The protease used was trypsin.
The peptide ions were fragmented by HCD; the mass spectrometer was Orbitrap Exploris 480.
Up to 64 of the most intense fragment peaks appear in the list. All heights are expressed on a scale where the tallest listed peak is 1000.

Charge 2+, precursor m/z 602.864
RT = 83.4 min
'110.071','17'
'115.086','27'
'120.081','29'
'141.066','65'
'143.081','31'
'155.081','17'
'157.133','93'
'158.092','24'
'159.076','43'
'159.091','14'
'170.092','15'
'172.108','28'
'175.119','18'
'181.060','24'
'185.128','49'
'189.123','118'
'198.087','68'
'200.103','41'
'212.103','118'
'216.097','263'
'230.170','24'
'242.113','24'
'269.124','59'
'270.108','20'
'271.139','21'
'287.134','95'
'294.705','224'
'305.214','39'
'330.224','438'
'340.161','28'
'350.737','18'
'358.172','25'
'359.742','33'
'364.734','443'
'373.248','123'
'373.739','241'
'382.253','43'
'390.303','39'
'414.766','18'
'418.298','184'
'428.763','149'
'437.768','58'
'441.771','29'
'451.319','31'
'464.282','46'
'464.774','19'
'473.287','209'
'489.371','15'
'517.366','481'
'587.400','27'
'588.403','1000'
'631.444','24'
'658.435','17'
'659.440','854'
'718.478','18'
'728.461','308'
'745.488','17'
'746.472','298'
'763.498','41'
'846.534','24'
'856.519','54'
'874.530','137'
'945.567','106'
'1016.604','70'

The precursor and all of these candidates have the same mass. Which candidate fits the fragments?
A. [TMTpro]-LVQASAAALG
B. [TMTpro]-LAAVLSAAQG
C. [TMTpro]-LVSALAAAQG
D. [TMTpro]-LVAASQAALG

D fits best. How many b and y ions does each candidate match? 6 for A, 2 for B, 2 for C and 9 for D.

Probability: 99%
Ion assignments: 115.086 internal AA-CO | 141.066 internal AS-H2O | 143.081 internal AA | 157.133 internal AL-CO | 159.076 internal AS | 172.108 internal QA-CO | 185.128 internal AL | 189.123 y2 | 198.087 internal SQ-H2O | 200.103 internal QA | 216.097 internal SQ | 269.124 internal ASQ-H2O | 271.139 internal QAA | 287.134 internal ASQ | 305.214 tag ion | 358.172 internal AASQ | 390.303 a1 | 418.298 b1 | 489.371 a2 | 517.366 b2 | 588.403 b3 | 631.444 a4 | 659.440 b4 | 718.478 a5 | 728.461 b5-H2O | 746.472 b5 | 846.534 a6 | 856.519 b6-H2O | 874.530 b6 | 945.567 b7 | 1016.604 b8